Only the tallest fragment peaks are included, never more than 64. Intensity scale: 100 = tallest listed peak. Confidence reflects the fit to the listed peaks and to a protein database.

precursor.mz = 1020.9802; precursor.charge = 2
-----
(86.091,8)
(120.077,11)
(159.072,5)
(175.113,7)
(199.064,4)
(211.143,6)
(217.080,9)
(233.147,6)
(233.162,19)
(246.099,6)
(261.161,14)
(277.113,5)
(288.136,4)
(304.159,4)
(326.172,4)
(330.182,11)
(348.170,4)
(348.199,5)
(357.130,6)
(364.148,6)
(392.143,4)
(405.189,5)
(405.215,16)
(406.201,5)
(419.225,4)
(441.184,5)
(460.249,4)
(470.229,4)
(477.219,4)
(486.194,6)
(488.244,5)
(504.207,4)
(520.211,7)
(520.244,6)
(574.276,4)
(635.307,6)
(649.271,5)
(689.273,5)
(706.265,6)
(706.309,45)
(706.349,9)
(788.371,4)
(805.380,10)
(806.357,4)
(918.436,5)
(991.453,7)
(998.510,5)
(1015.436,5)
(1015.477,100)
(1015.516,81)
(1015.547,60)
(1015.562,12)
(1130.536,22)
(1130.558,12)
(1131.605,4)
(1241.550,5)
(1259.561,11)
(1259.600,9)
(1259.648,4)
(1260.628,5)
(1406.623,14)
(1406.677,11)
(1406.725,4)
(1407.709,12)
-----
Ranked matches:
1. LFSASEFEDPLVGEDTER	very high, 99%
Mods: none; Chemical formula: C89H133N21O34; Calculated mass: 2039.9324 Da; Backbone bonds with an ion: 13 of 17; From protein: Squalene synthase (FDFT1, P37268); Position in protein: 186-203; Organism: Homo sapiens; Neutral mass: 2039.946 Da
Peaks accounted for: {"211.143": "internal PL", "233.162": "a2", "261.161": "b2", "304.159": "y2", "326.172": "internal DPL", "330.182": "b3-H2O", "392.143": "internal FED", "405.215": "y3", "419.225": "b4", "488.244": "b5-H2O", "520.244": "y4", "635.307": "b6", "649.271": "y5", "689.273": "y6-NH3", "706.309": "y6", "805.380": "y7", "918.436": "y8", "1015.516": "y9", "1130.536": "y10", "1241.550": "y11-H2O", "1259.561": "y11", "1406.623": "y12"}

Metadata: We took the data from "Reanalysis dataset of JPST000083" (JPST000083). The sample was prepared from Homo sapiens. Sample details: strain: 414C2 induced pluripotent stem cell line; material: cells. The proteins had been digested by trypsin. Spectra were acquired on TripleTOF 5600.